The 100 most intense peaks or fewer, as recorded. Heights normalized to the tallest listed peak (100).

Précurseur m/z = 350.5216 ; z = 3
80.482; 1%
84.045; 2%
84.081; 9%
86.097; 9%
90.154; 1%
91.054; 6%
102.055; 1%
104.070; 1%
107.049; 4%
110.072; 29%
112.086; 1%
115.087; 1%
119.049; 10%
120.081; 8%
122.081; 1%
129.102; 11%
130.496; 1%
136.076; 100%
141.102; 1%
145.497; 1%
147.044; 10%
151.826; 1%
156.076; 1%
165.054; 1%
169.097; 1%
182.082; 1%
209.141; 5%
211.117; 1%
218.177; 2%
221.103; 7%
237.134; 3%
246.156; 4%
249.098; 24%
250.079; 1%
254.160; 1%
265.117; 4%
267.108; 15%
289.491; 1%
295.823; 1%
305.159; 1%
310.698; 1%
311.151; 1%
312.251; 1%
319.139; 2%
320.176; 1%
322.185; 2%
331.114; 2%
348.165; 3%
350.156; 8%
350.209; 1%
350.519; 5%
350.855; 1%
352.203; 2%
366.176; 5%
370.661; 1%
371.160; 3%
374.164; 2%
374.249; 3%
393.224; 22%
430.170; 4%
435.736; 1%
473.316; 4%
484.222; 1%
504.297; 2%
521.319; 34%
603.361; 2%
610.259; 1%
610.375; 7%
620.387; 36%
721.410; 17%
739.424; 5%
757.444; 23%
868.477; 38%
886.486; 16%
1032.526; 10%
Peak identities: 322.185 is y2 +RF; 393.224 is y3 +A; 521.319 is y4 +K; 620.387 is y5 +V; 310.698 is y5++; 757.444 is y6 +H; 886.486 is y7 +E; 430.170 is b3 +YEH; 305.159 is y2-NH3; 504.297 is y4-NH3; 603.361 is y5-NH3; 868.477 is y7-H2O; 265.117 is a2; 350.519 is precursor+++; 209.141 is HV-CO internal; 237.134 is HV internal; 249.098 is EH-H2O internal; 267.108 is EH internal; 348.165 is EHV-H2O internal; 366.176 is EHV internal; 84.045 is E-H2O immonium; 84.081 is K-NH3 immonium; 102.055 is E immonium; 110.072 is H immonium; 112.086 is R-NH3 immonium; 120.081 is F immonium; 136.076 is Y immonium; 350.855 is precursor+++ iso1
Peptide candidates:
* YEHVKARF (prob. 99%)
Chemical formula: C49H72N14O12; Calculated monoisotopic mass: 1048.5454 Da; Mass error: -2.3 ppm; Bonds covered: 6 of 7; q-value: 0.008; Protein: Melanophilin (MLPH, Q9BV36); Location: 122-129

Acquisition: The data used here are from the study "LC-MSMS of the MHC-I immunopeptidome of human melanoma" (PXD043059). The specimen is from Homo sapiens. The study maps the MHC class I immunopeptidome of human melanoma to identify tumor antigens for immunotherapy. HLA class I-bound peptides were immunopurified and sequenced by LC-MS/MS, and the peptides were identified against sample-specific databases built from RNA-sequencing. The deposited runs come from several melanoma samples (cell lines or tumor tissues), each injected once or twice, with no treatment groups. Recorded for this sample: extract: MHC class I immunoprecipitated peptides. No protease was added before measurement. Instrument | orbitrap.